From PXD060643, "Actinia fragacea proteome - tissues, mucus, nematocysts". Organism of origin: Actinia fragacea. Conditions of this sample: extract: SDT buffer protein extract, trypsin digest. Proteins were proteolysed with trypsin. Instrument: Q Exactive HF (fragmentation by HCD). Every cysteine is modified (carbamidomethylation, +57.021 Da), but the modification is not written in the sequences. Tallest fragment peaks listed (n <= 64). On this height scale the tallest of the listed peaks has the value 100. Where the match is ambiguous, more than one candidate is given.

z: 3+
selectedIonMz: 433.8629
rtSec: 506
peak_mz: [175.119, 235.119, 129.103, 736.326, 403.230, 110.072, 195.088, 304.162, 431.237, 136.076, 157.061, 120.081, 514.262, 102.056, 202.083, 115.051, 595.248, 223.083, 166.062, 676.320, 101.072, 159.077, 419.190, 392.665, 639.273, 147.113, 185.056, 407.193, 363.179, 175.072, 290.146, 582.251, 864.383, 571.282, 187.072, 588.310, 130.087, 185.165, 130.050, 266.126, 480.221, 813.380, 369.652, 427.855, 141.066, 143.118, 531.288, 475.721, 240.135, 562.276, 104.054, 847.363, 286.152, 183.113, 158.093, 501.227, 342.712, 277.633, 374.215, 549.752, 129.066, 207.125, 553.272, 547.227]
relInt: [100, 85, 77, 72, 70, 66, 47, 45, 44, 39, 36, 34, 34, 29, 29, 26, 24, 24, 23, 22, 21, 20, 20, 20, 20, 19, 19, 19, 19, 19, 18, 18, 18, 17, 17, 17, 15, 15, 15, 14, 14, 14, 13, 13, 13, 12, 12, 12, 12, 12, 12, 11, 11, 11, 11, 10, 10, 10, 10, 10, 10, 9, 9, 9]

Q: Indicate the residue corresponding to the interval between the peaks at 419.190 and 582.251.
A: Spacing 163.061 -> tyrosine (Y), residue mass 163.063.

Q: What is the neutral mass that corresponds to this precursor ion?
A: 1298.567 Da, found by subtracting 1.00728 from the m/z and multiplying the difference by 3.

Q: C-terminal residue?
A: Arginine (R).

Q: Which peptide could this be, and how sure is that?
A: SNPHQPGYEDR
Est. probability: 99%

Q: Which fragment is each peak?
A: y1 = 175.119, y2 = 290.146, y3 = 419.190, y4 = 582.251, y5 = 639.273, y6 = 736.326, y7 = 864.383, y8^2 = 501.227, y9^2 = 549.752, b2 = 202.083, y1-NH3 = 158.093, y7-NH3 = 847.363, b2-NH3 = 185.056, b5-NH3 = 547.227, parent-H2O^3 = 427.855, int(PHQ) = 363.179, imm Q = 101.072, imm E = 102.056, imm H = 110.072, imm Y = 136.076

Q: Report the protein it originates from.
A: LIM and SH3 domain protein Lasp-like (LOC116300074, A0A6P8IDY0, Actinia tenebrosa), residues 145 to 155.

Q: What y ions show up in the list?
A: y1, y2, y3, y4, y5, y6, y7, y8 and y9.

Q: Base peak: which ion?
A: What appears at m/z 175.119 is y1, namely the last residue (R), charge 1+.

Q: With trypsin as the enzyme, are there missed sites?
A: Zero.